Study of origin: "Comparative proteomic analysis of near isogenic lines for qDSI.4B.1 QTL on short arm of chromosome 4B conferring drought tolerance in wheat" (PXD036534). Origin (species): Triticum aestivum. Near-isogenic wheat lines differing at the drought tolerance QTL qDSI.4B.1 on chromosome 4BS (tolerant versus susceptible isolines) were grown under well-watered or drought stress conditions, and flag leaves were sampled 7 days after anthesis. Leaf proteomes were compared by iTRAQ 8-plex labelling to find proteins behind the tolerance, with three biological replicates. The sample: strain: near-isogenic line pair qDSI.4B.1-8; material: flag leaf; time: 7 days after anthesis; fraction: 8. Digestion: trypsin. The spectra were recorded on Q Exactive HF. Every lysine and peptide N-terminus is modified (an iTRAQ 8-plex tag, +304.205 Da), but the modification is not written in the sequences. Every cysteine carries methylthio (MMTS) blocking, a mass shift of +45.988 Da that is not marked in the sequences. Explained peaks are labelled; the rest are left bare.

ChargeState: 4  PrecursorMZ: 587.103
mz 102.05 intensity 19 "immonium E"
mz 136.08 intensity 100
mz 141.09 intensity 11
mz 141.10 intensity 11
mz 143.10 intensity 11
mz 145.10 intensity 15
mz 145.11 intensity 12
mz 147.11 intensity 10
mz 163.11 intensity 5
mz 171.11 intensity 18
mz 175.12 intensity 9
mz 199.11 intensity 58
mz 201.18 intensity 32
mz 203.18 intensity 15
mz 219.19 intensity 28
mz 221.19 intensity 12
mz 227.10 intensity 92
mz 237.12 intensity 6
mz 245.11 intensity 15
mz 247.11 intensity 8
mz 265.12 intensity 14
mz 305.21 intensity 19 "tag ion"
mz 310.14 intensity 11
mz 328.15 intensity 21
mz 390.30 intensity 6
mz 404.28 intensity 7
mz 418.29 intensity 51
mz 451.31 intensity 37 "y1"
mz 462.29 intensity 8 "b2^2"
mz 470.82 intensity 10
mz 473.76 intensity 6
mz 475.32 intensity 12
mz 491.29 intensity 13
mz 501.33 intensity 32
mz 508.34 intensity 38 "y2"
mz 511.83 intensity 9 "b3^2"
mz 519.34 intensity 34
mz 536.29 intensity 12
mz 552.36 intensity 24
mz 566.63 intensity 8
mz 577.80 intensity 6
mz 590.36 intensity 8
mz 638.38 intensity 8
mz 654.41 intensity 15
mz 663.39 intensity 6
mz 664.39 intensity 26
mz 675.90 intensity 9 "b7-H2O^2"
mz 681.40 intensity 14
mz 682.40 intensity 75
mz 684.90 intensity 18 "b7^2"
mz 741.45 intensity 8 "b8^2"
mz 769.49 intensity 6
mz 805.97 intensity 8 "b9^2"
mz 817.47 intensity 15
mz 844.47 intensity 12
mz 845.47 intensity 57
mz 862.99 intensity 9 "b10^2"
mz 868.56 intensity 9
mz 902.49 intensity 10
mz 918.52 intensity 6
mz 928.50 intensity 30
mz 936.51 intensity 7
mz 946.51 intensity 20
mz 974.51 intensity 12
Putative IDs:
- KWVTSTGIENIGK [high, 90%]
Modified residues: only the fixed ones
Calculated monoisotopic mass: 2344.3883 Da
Matched intensity: 14%
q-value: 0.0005
Measured neutral mass: 2344.383 Da
Stretches of unproven order: K1-W2, T4-G7